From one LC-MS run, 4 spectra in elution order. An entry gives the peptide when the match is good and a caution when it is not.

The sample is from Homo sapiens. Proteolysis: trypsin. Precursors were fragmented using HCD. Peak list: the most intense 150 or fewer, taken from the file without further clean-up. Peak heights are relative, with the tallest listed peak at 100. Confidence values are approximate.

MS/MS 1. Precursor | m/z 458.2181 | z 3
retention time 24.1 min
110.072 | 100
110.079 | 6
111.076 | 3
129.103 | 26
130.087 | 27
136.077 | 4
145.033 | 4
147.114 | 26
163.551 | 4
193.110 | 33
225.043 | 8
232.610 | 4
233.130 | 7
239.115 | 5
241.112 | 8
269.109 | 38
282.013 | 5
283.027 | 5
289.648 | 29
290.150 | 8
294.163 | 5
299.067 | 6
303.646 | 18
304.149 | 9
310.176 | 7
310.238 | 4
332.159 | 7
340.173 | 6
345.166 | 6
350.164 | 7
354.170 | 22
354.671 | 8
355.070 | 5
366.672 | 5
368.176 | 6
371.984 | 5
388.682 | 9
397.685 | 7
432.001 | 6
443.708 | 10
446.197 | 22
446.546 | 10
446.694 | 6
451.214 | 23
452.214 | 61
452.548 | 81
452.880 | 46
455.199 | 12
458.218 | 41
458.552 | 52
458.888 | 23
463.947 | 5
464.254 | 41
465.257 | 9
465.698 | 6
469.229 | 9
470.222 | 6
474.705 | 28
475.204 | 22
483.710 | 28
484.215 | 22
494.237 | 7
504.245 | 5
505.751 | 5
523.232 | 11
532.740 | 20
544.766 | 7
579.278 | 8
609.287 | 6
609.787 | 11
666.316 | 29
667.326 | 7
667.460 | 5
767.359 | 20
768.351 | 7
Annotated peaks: 147.114 is y1 +K; 310.176 is y2 +Y; 464.254 is y4 +GP; 579.278 is y5 +N[+0.9840]; 666.316 is y6 +S; 767.359 is y7 +T; 269.109 is b2 +HM; 368.176 is b3 +V; 469.229 is b4 +T; 303.646 is b5++ +H; 354.170 is b6++ +T; 397.685 is b7++ +S; 455.199 is b8++ +N[+0.9840]; 483.710 is b9++ +G; 129.103 is y1-H2O; 130.087 is y1-NH3; 443.708 is y8-H2O++; 494.237 is y9-H2O++; 609.287 is y11-H2O++; 609.787 is y11-NH3++; 350.164 is b3-H2O; 451.214 is b4-H2O; 345.166 is b6-H2O++; 388.682 is b7-H2O++; 446.197 is b8-H2O++; 474.705 is b9-H2O++; 523.232 is b10-H2O++; 241.112 is a2; 452.214 is precursor-H2O+++; 452.548 is precursor-NH3+++; 458.218 is precursor+++; 239.115 is internal-TH; 110.072 is imm. H; 136.077 is imm. Y; 111.076 is imm. H M+1; 304.149 is b5++ M+1; 354.671 is b6++ M+1; 446.694 is b8-H2O++ M+1; 452.880 is precursor-NH3+++ M+1; 458.552 is precursor+++ M+1; 458.888 is precursor+++ M+2; 465.257 is y4 M+1; 475.204 is b9-H2O++ M+1; 484.215 is b9++ M+1
Peptide: HMVTHTSN[+0.9840]GPYK
Match confidence: 0.99
Other candidates: none close

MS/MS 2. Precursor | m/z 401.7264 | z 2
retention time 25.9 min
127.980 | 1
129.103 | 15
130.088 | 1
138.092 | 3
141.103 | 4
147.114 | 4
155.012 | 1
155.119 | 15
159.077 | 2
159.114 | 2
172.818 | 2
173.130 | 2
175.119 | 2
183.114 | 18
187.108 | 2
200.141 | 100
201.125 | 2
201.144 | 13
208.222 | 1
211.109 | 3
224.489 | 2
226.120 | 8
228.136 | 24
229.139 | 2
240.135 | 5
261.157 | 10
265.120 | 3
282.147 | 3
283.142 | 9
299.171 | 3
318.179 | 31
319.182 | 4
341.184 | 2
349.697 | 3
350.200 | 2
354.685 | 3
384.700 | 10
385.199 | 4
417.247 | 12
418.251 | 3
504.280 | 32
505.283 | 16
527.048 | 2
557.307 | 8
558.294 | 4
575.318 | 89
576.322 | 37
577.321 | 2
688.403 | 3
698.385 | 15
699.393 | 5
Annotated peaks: 147.114 is y1 +K; 261.157 is y2 +N; 318.179 is y3 +G; 417.247 is y4 +V; 504.280 is y5 +S; 575.318 is y6 +A; 688.403 is y7 +L; 228.136 is b2 +NL; 299.171 is b3 +A; 129.103 is y1-H2O; 130.088 is y1-NH3; 557.307 is y6-H2O; 558.294 is y6-NH3; 211.109 is b2-NH3; 282.147 is b3-NH3; 200.141 is a2; 159.077 is internal-AS; 159.114 is internal-SV-CO; 187.108 is internal-SV; 201.144 is a2 M+1; 229.139 is b2 M+1; 319.182 is y3 M+1; 418.251 is y4 M+1; 505.283 is y5 M+1; 576.322 is y6 M+1; 577.321 is y6 M+2
Peptide: NLASVGNK
Match confidence: 0.99
Other candidates: none close

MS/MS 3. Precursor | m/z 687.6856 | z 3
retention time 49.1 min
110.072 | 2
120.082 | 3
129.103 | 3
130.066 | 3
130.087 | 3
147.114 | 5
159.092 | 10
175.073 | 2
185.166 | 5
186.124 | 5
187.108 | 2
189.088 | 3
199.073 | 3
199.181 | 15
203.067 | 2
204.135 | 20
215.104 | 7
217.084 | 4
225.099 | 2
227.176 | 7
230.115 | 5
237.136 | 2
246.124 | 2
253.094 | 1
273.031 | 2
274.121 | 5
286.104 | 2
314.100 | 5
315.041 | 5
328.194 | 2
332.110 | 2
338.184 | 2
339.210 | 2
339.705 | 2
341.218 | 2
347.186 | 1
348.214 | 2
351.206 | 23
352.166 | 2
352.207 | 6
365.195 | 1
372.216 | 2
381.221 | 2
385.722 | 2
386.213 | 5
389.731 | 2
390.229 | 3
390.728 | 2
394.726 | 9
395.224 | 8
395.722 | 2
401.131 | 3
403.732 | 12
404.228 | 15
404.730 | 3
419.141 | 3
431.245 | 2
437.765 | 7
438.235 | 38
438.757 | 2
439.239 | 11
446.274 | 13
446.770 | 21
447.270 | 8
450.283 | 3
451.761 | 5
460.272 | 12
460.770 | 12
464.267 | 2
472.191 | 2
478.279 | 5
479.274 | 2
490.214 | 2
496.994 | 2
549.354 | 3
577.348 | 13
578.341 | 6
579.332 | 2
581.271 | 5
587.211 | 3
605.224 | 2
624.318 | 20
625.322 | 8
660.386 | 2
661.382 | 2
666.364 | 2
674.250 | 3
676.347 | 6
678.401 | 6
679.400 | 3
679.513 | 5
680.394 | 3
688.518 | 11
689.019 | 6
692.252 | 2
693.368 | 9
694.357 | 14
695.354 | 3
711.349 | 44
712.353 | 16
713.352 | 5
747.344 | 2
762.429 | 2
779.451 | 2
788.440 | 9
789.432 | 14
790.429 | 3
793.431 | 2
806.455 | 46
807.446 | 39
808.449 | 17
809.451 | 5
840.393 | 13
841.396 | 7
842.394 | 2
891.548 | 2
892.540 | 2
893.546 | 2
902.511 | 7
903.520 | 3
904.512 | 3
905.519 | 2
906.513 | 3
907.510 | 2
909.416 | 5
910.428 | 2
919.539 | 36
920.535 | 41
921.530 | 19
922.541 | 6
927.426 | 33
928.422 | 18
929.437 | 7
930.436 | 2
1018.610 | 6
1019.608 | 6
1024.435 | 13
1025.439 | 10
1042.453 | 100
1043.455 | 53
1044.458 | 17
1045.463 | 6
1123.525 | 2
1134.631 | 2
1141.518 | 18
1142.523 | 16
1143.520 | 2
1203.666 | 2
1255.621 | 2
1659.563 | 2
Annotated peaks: 147.114 is y1 +K; 204.135 is y2 +G; 351.206 is y3 +F; 438.235 is y4 +S; 624.318 is y5 +W; 711.349 is y6 +S; 840.393 is y7 +E; 927.426 is y8 +S; 1042.453 is y9 +D; 1141.518 is y10 +V; 227.176 is b2 +LL; 341.218 is b3 +N; 478.279 is b4 +H; 577.348 is b5 +V; 678.401 is b6 +T; 339.705 is b6++; 806.455 is b7 +Q; 403.732 is b7++; 919.539 is b8 +L; 460.272 is b8++; 1018.610 is b9 +V; 129.103 is y1-H2O; 130.087 is y1-NH3; 186.124 is y2-H2O; 187.108 is y2-NH3; 909.416 is y8-H2O; 1024.435 is y9-H2O; 660.386 is b6-H2O; 788.440 is b7-H2O; 789.432 is b7-NH3; 394.726 is b7-H2O++; 902.511 is b8-NH3; 451.761 is b8-NH3++; 199.181 is a2; 450.283 is a4; 549.354 is a5; 891.548 is a8; 175.073 is internal-DS-CO; 189.088 is internal-SE-CO; 199.073 is internal-SE-H2O; 203.067 is internal-DS; 215.104 is internal-VD; 217.084 is internal-SE; 230.115 is internal-TQ; 237.136 is internal-HV; 246.124 is internal-SW-CO; 274.121 is internal-SW; 314.100 is internal-DSE-H2O; 332.110 is internal-DSE; 338.184 is internal-HVT; 365.195 is internal-LNH; 419.141 is internal-DSES; 464.267 is internal-LNHV; 110.072 is imm. H; 120.082 is imm. F; 159.092 is imm. W; 352.207 is y3 M+1; 439.239 is y4 M+1; 460.770 is b8++ M+1; 625.322 is y5 M+1; 679.400 is b6 M+1; 712.353 is y6 M+1; 713.352 is y6 M+2; 790.429 is b7-NH3 M+1; 841.396 is y7 M+1; 842.394 is y7 M+2; 903.520 is b8-NH3 M+1; 920.535 is b8 M+1; 921.530 is b8 M+2; 922.541 is b8 M+3; 928.422 is y8 M+1; 1019.608 is b9 M+1; 1025.439 is y9-H2O M+1; 1043.455 is y9 M+1; 1044.458 is y9 M+2; 1045.463 is y9 M+3; 1142.523 is y10 M+1; 1143.520 is y10 M+2
Peptide: LLNHVTQLVDSESWSFGK picked at isotope +1
Match confidence: 0.75
Other candidates: LLNHVTQ[+0.9840]LVDSESWSFGK [0.15]
Either deamidation, or the instrument picked a heavier isotope.

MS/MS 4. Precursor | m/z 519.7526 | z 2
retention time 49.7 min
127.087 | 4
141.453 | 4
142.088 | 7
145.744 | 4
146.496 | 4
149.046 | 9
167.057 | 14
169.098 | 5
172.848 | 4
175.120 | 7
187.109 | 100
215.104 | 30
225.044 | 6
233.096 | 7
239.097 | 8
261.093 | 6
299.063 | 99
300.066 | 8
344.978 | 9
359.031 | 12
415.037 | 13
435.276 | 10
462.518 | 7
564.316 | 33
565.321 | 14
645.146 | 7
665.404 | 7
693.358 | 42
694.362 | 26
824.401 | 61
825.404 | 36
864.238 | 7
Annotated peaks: 175.120 is y1 +R; 435.276 is y3 +IF; 564.316 is y4 +E; 693.358 is y5 +Q[+0.9840]; 824.401 is y6 +M; 215.104 is b2 +DV; 187.109 is a2; 233.096 is internal-MQ[+0.9840]-CO; 261.093 is internal-MQ[+0.9840]; 565.321 is y4 M+1; 694.362 is y5 M+1; 825.404 is y6 M+1
Peptide: DVMQ[+0.9840]EIFR
Match confidence: 0.99
Other candidates: none close